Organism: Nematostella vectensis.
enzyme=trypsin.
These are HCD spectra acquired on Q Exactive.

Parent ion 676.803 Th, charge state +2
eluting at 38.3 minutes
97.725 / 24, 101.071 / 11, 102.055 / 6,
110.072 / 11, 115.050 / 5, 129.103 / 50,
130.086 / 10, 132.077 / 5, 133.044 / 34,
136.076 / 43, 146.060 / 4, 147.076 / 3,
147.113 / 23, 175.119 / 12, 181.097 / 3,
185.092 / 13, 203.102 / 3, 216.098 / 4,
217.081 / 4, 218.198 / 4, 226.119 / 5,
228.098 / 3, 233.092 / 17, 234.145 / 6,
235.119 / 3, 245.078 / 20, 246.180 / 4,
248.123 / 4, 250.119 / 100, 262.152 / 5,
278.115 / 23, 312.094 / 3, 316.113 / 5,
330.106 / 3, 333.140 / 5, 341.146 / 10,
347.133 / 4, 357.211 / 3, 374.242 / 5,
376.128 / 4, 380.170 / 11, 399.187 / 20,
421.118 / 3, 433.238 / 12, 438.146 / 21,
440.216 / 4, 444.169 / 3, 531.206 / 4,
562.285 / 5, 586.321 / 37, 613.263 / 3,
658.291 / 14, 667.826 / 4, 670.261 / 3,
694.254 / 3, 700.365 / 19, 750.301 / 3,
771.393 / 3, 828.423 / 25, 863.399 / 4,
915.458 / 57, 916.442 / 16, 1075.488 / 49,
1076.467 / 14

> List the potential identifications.
NYC[Carbamidomethyl]SGANPDQVK
Probability: 99%
Alternative assignments: none

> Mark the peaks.
imm(Q) 101.071
y1-H2O+ 129.103
y1-NH3+ 130.086
imm(C(cam)) 133.044
imm(Y) 136.076
y1+ 147.113
internal-SGA 216.098
y2+ 246.180
a2+ 250.119
b2+ 278.115
internal-PDQ 341.146
y3-NH3+ 357.211
y3+ 374.242
internal-C[Carbamidomethyl]SGA 376.128
b3-NH3+ 421.118
b3+ 438.146
internal-PDQV 440.216
y5+ 586.321
y6+ 700.365
y8+ 828.423
y9+ 915.458
y10+ 1075.488

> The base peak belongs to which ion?
Assignment for m/z 250.119: a2+, i.e. the first 2 residues (NY), charge 1+, minus CO.

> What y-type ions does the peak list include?
y1, y2, y3, y5, y6, y8, y9 and y10.

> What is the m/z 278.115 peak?
The peak at m/z 278.115 belongs to b2+, i.e. the first 2 residues (NY), charge 1+.

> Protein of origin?
Importin subunit alpha (NEMVEDRAFT_v1g195115, A7T055), residues 393 to 404.